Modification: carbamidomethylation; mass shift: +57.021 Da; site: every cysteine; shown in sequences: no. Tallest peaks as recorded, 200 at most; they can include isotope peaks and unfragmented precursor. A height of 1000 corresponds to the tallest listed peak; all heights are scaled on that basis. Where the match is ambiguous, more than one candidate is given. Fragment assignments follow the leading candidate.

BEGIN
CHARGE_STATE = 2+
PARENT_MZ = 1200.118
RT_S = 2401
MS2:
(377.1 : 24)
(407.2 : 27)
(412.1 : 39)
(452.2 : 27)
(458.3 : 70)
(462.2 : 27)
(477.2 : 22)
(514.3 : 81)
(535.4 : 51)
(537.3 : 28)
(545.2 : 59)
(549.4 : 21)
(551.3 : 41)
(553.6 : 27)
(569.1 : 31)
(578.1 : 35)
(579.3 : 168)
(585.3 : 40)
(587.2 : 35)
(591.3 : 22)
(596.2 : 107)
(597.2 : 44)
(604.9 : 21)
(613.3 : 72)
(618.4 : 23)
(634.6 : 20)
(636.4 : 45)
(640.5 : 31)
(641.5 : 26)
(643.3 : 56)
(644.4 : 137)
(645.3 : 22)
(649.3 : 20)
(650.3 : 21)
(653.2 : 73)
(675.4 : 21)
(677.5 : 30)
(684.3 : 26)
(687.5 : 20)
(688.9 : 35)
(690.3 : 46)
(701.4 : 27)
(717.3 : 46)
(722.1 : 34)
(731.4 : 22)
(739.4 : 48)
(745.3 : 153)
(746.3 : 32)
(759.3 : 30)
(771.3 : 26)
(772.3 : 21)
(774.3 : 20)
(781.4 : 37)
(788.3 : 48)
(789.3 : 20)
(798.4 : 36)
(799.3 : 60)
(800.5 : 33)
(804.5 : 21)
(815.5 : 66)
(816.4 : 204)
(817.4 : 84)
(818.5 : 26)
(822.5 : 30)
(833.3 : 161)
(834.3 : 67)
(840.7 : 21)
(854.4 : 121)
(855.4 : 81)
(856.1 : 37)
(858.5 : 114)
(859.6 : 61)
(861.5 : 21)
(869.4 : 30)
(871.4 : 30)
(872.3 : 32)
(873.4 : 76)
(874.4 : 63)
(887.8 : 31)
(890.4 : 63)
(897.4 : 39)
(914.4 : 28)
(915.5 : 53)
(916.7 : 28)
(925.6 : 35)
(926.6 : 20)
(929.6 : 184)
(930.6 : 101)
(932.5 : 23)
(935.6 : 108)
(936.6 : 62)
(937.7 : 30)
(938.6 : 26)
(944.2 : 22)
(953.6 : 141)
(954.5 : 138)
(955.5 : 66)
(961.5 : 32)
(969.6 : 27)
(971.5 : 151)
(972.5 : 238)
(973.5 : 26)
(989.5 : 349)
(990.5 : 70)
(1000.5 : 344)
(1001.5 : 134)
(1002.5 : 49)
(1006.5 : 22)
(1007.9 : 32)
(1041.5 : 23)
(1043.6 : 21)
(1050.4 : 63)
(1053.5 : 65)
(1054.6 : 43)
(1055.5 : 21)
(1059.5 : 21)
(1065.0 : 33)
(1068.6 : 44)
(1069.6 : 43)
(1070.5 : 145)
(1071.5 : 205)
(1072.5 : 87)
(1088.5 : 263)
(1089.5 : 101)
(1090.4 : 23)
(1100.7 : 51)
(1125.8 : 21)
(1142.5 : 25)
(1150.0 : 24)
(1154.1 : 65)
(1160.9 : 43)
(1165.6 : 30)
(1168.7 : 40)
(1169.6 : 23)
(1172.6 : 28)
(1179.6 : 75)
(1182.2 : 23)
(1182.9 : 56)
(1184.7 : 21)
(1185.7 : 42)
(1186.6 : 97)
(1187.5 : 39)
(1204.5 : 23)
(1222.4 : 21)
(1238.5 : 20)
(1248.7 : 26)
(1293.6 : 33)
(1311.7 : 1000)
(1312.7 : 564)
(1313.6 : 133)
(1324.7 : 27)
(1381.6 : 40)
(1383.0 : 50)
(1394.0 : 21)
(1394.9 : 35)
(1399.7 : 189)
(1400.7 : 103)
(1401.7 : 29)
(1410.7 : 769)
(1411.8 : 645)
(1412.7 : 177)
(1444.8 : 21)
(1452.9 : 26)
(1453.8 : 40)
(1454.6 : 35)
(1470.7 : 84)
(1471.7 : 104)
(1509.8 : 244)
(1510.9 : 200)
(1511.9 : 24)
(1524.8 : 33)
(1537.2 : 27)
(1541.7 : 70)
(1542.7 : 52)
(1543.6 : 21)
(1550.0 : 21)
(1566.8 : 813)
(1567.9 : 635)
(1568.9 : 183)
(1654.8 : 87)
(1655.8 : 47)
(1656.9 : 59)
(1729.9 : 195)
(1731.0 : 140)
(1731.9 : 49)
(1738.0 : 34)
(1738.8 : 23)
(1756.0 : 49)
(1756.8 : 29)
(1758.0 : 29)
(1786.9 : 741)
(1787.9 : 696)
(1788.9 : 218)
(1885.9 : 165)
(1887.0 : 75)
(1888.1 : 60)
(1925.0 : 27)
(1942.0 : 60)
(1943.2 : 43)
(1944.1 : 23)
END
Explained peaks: 458.3 -> y4; 644.4 -> y5; 745.3 -> y6; 858.5 -> y7; 929.6 -> y8; 1000.5 -> y9; 1311.7 -> y12; 1410.7 -> y13; 1509.8 -> y14; 1566.8 -> y15; 1729.9 -> y16; 1786.9 -> y17; 1885.9 -> y18; 514.3 -> b5; 613.3 -> b6; 833.3 -> b8; 890.4 -> b9; 989.5 -> b10; 1088.5 -> b11; 1399.7 -> b14; 1470.7 -> b15; 1541.7 -> b16; 1654.8 -> b17; 1756.0 -> b18; 1179.6 -> y11-NH3; 1293.6 -> y12-H2O; 596.2 -> b6-NH3; 653.2 -> b7-NH3; 816.4 -> b8-NH3; 872.3 -> b9-H2O; 873.4 -> b9-NH3; 971.5 -> b10-H2O; 972.5 -> b10-NH3; 1070.5 -> b11-H2O; 1071.5 -> b11-NH3; 1186.6 -> b12-NH3; 1524.8 -> b16-NH3; 1925.0 -> b19-NH3; 585.3 -> a6; 961.5 -> a10; 597.2 -> b6-NH3 13C; 645.3 -> y5 13C; 746.3 -> y6 13C; 817.4 -> b8-NH3 13C; 834.3 -> b8 13C; 859.6 -> y7 13C; 930.6 -> y8 13C; 973.5 -> b10-NH3 13C; 990.5 -> b10 13C; 1001.5 -> y9 13C; 1072.5 -> b11-NH3 13C; 1089.5 -> b11 13C; 1187.5 -> b12-NH3 13C; 1312.7 -> y12 13C; 1400.7 -> b14 13C; 1411.8 -> y13 13C; 1510.9 -> y14 13C; 1542.7 -> b16 13C; 1567.9 -> y15 13C; 1655.8 -> b17 13C; 1731.0 -> y16 13C; 1756.8 -> b18 13C; 1787.9 -> y17 13C; 1887.0 -> y18 13C
First choice: GVDNQVGYGVVDPVAALTWDVPK, probability 0.99
Modifications: none; Explained intensity: 68%; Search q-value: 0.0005; Protein: Mycosin-5 (mycP5, O53945); Protein's organism: Mycobacterium tuberculosis

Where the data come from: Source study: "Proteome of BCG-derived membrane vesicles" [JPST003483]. The sample comes from Mycobacterium tuberculosis variant bovis BCG. Enzyme used for proteolysis: trypsin. The measurements were made on LTQ Orbitrap Velos Pro. MS2 resolution: low (0.5 m/z tolerance).